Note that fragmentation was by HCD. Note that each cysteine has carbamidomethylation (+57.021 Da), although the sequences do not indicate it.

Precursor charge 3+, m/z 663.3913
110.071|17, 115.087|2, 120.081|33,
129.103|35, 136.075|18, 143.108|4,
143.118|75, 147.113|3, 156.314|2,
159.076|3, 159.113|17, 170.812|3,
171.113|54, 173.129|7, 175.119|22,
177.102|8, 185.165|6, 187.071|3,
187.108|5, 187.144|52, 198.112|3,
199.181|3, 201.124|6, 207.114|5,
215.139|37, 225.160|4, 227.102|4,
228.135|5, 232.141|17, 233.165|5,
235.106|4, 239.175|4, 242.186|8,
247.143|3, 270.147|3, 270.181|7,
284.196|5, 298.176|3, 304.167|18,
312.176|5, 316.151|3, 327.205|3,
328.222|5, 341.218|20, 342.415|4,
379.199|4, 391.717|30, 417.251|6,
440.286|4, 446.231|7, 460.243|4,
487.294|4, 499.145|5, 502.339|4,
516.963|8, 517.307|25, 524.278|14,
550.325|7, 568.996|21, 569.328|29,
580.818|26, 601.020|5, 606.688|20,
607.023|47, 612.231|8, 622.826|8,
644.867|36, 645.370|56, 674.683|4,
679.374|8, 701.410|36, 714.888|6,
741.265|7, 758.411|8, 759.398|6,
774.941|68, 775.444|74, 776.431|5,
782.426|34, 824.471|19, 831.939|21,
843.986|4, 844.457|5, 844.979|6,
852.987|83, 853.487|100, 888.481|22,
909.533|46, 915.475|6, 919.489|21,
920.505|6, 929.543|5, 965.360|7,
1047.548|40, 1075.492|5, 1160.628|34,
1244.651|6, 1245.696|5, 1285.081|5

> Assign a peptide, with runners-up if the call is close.
AVIGVFLKLGAHHQTLQR
ID confidence: 99%

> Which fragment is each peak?
110.071 (imm(H)) | 120.081 (imm(F)) | 143.118 (a2) | 171.113 (b2) | 175.119 (y1) | 187.144 (int TL-CO) | 215.139 (int TL) | 242.186 (int LK) | 247.143 (int VF) | 270.181 (int VIG) | 284.196 (b3) | 304.167 (int GVF) | 341.218 (b4) | 391.717 (y6(2+)) | 417.251 (int IGVF) | 440.286 (b5) | 460.243 (y7(2+)) | 502.339 (int FLKL) | 517.307 (y4) | 524.278 (y9(2+)) | 568.996 (y15(3+)) | 569.328 (y15(3+)+i) | 580.818 (y10(2+)) | 606.688 (y16(3+)) | 644.867 (y11(2+)) | 645.370 (y5) | 701.410 (y12(2+)) | 774.941 (y13(2+)) | 775.444 (y13(2+)+i) | 782.426 (y6) | 824.471 (y14(2+)) | 843.986 (y15-H2O(2+)) | 852.987 (y15(2+)) | 853.487 (y15(2+)+i) | 909.533 (y16(2+)) | 919.489 (y7) | 1047.548 (y9) | 1160.628 (y10)